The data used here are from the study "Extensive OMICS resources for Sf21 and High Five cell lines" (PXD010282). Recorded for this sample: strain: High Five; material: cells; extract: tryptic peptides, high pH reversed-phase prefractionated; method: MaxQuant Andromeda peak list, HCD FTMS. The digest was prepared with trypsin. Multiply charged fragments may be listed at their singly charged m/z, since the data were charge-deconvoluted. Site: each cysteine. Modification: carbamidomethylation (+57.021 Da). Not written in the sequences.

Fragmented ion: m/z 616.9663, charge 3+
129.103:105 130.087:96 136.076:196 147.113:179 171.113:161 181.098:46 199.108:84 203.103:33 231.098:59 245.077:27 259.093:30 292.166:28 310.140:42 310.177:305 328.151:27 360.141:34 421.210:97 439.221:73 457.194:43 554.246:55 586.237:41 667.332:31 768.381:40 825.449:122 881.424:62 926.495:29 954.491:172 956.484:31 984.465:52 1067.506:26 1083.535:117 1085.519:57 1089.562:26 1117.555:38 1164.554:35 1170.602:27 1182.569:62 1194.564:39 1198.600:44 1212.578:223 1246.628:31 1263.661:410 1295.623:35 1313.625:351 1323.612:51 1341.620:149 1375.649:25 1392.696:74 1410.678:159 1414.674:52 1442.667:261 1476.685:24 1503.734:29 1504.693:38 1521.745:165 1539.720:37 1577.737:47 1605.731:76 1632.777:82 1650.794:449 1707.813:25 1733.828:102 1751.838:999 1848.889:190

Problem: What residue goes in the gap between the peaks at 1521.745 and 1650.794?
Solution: A difference of 129.049 is observed; it matches glutamate (E), residue mass 129.043.

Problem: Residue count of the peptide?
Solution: 15 residues long.

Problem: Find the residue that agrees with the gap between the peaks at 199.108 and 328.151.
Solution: The distance between the peaks is 129.043, which fits the residue mass of glutamate (E), 129.043.

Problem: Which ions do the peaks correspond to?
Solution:
| m/z | ion |
|---|---|
| 147.11 | y1 |
| 310.18 | y2 |
| 439.22 | y3 |
| 554.25 | y4 |
| 667.33 | y5 |
| 768.38 | y6 |
| 1263.66 | y10 |
| 1392.70 | y11 |
| 1521.75 | y12 |
| 1650.79 | y13 |
| 1751.84 | y14 |
| 199.11 | b2 |
| 328.15 | b3 |
| 457.19 | b4 |
| 586.24 | b5 |
| 1182.57 | b10 |
| 1410.68 | b12 |
| 1539.72 | b13 |
| 129.10 | y1-18 |
| 130.09 | y1-17 |
| 292.17 | y2-18 |
| 421.21 | y3-18 |
| 1246.63 | y10-17 |
| 1503.73 | y12-18 |
| 1632.78 | y13-18 |
| 1733.83 | y14-18 |
| 181.10 | b2-18 |
| 310.14 | b3-18 |
| 1164.55 | b10-18 |
| 171.11 | a2 |
| 1848.89 | precursor |
| 203.10 | internal TE-28 |
| 231.10 | internal TE |
| 245.08 | internal DE |
| 259.09 | internal EE |
| 360.14 | internal TEE |
| 136.08 | immonium Y |

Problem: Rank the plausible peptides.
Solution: PTEEEPRELTLDEYK [0.99]

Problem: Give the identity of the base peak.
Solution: m/z 1751.838 is y14: the last 14 residues (TEEEPRELTLDEYK), charge 1+.

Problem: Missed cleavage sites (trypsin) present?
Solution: 1 altogether: after R7.

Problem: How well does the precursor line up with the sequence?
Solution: The deviation from the calculated m/z of 616.9669 is -1.0 ppm.

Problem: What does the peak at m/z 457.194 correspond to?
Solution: What appears at m/z 457.194 is b4, namely the first 4 residues (PTEE), charge 1+.